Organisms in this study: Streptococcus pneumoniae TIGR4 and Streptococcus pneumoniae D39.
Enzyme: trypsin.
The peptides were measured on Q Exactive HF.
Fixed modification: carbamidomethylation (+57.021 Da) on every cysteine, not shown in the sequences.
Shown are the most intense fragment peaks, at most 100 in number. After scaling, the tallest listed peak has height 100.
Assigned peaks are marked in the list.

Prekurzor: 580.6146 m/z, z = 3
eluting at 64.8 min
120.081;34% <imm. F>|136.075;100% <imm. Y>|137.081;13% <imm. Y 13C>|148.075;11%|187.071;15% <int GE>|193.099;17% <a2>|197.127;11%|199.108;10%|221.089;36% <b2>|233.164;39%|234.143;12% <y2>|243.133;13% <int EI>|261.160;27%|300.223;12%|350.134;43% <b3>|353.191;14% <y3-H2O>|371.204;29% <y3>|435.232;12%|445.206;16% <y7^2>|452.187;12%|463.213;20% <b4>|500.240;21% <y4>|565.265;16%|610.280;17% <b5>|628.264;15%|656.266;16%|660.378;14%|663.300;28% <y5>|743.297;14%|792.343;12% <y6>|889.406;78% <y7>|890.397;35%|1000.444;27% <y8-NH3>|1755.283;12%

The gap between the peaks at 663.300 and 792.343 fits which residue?
Gap of 129.043 observed, consistent with residue mass 129.043 for glutamate (E).

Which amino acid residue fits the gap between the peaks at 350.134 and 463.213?
Gap 113.079: leucine or isoleucine (L/I), residue mass 113.084.

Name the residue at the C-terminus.
K = lysine.

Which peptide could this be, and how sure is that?
YGEIFIQPEYEHSK, 0.99

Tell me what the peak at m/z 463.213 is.
Identity of m/z 463.213: b4 - the first 4 residues (YGEI), charge 1+.

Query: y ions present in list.
y2, y3, y4, y5, y6 and y7.

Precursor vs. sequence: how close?
That is an error of +1.0 ppm, since the calculated m/z is 580.6140.